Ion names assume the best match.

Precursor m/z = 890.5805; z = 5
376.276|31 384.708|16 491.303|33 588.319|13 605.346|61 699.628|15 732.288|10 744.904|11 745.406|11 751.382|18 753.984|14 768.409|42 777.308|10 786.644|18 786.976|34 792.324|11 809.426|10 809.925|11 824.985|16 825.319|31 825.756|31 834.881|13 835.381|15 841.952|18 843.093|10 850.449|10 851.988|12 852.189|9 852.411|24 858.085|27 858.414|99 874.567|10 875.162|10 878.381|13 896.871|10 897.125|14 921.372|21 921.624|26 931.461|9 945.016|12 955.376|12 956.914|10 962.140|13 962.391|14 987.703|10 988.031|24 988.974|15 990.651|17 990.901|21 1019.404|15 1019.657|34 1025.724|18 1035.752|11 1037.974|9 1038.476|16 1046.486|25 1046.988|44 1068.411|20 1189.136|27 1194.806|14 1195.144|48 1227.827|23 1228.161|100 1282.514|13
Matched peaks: 376.276 = y1+, 491.303 = y2+, 605.346 = y3+, 768.409 = y4+, 384.708 = y4++, 744.904 = y11++, 809.426 = y12++, 931.461 = y14++, 988.974 = y15++, 1046.486 = y16++, 834.881 = b12++, 956.914 = b14++, 732.288 = b16+++, 786.644 = b17+++, 824.985 = b18+++, 987.703 = b22+++, 1194.806 = b28+++, 1227.827 = b29+++, 588.319 = y3-NH3+, 751.382 = y4-NH3+, 850.449 = y5-NH3+, 1037.974 = y16-NH3++, 745.406 = y11++ isotope, 786.976 = b17+++ isotope, 809.925 = y12++ isotope, 825.319 = b18+++ isotope, 835.381 = b12++ isotope, 988.031 = b22+++ isotope, 1038.476 = y16-NH3++ isotope, 1046.988 = y16++ isotope, 1195.144 = b28+++ isotope
ID: [TMT6plex]-TNNQHRSENENDDES[Phospho]DYDDDEELQGHSVVYNDK[TMT6plex] [85%]
PTMs: a TMT 6/10/11-plex tag on the N-terminus, phosphorylation on S15 and a TMT 6/10/11-plex tag on K33; Chemical formula: C172[13C]8H269N50[15N]2O78P; Monoisotopic mass: 4447.8628 Da; Protein's organism: Plasmodium falciparum; Measured neutral mass: 4447.866 Da

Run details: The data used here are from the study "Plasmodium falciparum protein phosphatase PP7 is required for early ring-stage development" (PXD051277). The sample was sourced from Plasmodium falciparum 3D7. Recorded for this sample: strain: 3D7 DiCre PP7-HA:loxP; material: schizonts (saponin-lysed parasite pellet); medium: RPMI 1640 with Albumax II in human erythrocytes; extract: SMOAC phosphopeptide enrichment, basic reversed-phase fractionation; tmt channels: vehicle (DMSO) vs rapamycin-induced PP7 disruption, 5 each; fraction: fraction 4. The enzyme used for digestion was trypsin. The mass spectrometer used was Orbitrap Eclipse, with CID as the fragmentation method.